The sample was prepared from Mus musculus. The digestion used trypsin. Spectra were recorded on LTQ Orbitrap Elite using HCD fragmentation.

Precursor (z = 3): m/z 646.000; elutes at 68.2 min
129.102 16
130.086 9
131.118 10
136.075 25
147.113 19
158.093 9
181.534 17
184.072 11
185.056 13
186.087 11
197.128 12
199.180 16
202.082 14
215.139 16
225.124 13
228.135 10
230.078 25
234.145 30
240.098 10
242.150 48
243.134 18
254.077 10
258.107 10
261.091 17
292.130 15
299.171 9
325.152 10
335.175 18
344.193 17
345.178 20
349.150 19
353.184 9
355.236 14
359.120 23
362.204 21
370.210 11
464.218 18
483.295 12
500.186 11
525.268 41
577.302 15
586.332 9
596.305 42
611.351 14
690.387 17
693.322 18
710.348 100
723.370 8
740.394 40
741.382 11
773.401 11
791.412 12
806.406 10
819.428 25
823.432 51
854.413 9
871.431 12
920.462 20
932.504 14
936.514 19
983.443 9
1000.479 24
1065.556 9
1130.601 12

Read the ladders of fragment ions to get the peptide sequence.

The precursor is at m/z 646.000, its charge is 3+, and its neutral mass is 1934.978 Da.

Start at 19.018 (water plus a proton) and follow the y series from the C-terminus:
y1 147.113: +128.095 = K
y2 234.145: +87.032 = S
y3 362.204: +128.059 = Q
y4 525.268: +163.064 = Y
y5 596.305: +71.037 = A
y6 710.348: +114.043 = N
y7 823.432: +113.084 = L/I
y8 936.514: +113.082 = L/I
y9 1065.556: +129.042 = E
Difference between MH+ and the last y ion: 870.43 = a gap that this step does not resolve

Here is the b series, read from the N-terminus and starting from a proton (1.007):
b2 242.150: +241.143 = a gap that fits L/I + Q (order open)
b3 355.236: +113.086 = L/I
b4 483.295: +128.059 = Q
b5 611.351: +128.056 = Q
b6 740.394: +129.043 = E
b7 871.431: +131.037 = M
b8 1000.479: +129.048 = E

From these steps alone: <gap 241.143>LQQEMELLNAYQSK. Read L as L or I.

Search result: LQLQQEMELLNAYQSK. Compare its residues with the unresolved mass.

- LQ: calculated 241.143, observed 241.143
Its calculated mass is 1934.977 Da, and the precursor gives 1934.978.

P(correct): 99%
Annotation: 147.11 is y1+; 234.15 is y2+; 362.20 is y3+; 525.27 is y4+; 596.31 is y5+; 710.35 is y6+; 823.43 is y7+; 936.51 is y8+; 1065.56 is y9+; 242.15 is b2+; 355.24 is b3+; 483.30 is b4+; 611.35 is b5+; 740.39 is b6+; 871.43 is b7+; 1000.48 is b8+; 129.10 is y1-H2O+; 130.09 is y1-NH3+; 344.19 is y3-H2O+; 345.18 is y3-NH3+; 693.32 is y6-NH3+; 806.41 is y7-NH3+; 225.12 is b2-NH3+; 723.37 is b6-NH3+; 854.41 is b7-NH3+; 983.44 is b8-NH3+; 158.09 is int. NA-CO; 186.09 is int. NA; 215.14 is int. EL-CO; 228.14 is int. LN; 240.10 is int. QE-H2O; 243.13 is int. EL; 258.11 is int. QE; 261.09 is int. EM; 292.13 is int. YQ; 299.17 is int. LNA; 349.15 is int. NAY; 370.21 is int. QLQ; 136.08 is imm(Y)